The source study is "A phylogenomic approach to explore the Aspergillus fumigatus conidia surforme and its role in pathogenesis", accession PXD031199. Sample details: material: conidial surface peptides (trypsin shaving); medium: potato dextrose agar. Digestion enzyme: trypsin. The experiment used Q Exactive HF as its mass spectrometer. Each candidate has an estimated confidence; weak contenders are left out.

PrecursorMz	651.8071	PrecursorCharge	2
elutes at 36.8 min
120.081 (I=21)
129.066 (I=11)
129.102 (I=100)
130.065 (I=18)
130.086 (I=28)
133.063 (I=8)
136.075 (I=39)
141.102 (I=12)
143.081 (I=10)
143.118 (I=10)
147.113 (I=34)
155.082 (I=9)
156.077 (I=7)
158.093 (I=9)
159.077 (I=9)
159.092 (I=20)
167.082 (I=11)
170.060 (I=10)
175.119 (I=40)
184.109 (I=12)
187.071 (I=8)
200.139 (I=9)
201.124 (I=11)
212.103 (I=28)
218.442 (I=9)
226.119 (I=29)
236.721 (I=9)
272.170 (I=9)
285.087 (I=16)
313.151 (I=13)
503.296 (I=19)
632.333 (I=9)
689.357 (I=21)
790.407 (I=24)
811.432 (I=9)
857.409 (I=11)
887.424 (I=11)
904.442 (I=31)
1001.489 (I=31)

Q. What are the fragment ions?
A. y1 +R 175.12, y4 +VTQ 503.30, y5 +E 632.33, y6 +G 689.36, y7 +T 790.41, y8 +N 904.44, y9 +P 1001.49, y1-NH3 158.09, y8-NH3 887.42, internal PNT 313.15, immonium W 159.09

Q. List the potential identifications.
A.
1. WDPNTGEVTQR [99%]

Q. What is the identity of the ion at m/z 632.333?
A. m/z 632.333 = y5; the last 5 residues (EVTQR), charge 1+.

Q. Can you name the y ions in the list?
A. y1, y4, y5, y6, y7, y8 and y9.